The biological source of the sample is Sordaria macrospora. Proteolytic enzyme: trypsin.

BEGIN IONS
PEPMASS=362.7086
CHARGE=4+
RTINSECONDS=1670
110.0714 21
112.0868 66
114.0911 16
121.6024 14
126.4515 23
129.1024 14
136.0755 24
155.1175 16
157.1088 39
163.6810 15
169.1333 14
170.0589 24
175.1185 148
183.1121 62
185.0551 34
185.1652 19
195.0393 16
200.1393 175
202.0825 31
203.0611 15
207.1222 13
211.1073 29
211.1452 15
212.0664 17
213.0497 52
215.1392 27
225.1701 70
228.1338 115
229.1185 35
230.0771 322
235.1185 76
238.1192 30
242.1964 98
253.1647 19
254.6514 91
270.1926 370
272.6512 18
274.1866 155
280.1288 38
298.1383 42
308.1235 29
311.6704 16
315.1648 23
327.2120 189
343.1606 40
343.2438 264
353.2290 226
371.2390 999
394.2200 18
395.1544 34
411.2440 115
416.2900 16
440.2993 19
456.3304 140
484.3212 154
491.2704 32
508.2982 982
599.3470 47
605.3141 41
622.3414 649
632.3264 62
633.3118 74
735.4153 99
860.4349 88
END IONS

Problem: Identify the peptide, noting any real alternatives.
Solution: RLTIDNINPHVR [confident, 99%]

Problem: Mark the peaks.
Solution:
m/z 110.0714: immonium H
m/z 112.0868: immonium R-NH3
m/z 157.1088: y1-H2O
m/z 175.1185: y1
m/z 200.1393: internal-NI-CO
m/z 202.0825: internal-DN-CO
m/z 207.1222: internal-PH-CO
m/z 215.1392: internal-LT
m/z 228.1338: internal-NI
m/z 229.1185: internal-ID
m/z 230.0771: internal-DN
m/z 235.1185: internal-PH
m/z 242.1964: a2
m/z 253.1647: b2-NH3
m/z 254.6514: y4²⁺
m/z 270.1926: b2
m/z 274.1866: y2
m/z 311.6704: y5²⁺
m/z 343.1606: internal-IDN
m/z 343.2438: a3
m/z 353.2290: b3-H2O
m/z 371.2390: b3
m/z 394.2200: y3-NH3
m/z 411.2440: y3
m/z 456.3304: a4
m/z 484.3212: b4
m/z 491.2704: y4-NH3
m/z 508.2982: y4
m/z 599.3470: b5
m/z 605.3141: y5-NH3
m/z 622.3414: y5
m/z 735.4153: y6

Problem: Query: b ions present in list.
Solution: b2, b3, b4 and b5.

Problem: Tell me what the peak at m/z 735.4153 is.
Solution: The peak at m/z 735.4153 is assigned to y6, which represents the last 6 residues (INPHVR), charge 1+.